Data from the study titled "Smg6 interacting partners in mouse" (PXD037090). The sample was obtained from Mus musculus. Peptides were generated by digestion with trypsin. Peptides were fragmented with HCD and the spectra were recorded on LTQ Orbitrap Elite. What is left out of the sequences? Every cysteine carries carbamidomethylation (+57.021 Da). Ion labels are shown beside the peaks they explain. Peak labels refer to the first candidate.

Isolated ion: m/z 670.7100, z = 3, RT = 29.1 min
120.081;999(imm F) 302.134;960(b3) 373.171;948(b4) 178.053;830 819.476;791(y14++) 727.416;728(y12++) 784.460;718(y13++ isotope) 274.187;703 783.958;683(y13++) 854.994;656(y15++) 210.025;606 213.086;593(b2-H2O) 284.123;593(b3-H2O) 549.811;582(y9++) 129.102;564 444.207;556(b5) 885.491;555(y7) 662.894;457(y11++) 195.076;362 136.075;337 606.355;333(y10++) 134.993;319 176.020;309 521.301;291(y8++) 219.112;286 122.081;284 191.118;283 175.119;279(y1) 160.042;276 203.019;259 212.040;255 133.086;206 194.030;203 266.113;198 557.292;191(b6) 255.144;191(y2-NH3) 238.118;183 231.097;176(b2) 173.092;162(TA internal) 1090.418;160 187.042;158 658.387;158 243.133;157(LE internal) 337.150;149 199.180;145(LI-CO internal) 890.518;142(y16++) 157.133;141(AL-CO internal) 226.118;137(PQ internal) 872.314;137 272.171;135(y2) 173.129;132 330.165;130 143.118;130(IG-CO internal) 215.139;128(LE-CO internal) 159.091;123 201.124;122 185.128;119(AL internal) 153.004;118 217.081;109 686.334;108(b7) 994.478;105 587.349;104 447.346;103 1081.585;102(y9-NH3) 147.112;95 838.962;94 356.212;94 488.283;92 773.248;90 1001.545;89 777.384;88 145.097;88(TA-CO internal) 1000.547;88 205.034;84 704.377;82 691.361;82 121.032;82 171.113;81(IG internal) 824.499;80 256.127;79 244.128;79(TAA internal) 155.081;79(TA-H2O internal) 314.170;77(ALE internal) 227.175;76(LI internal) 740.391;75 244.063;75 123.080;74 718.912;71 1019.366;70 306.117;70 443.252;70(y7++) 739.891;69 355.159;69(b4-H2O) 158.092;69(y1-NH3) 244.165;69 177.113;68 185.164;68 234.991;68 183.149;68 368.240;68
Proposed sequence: [Acetyl]-STAAALELIGRPQFLQPR, 99%
PTMs: acetylation on the N-terminus; Monoisotopic mass: 2009.1058 Da; Bonds covered: 12 of 17; Source protein: Coiled-coil serine rich 2 (Ccser2, A0A286YEB1); Protein's organism: Mus musculus; Residues the ladder does not order: S1-T2, P12-Q16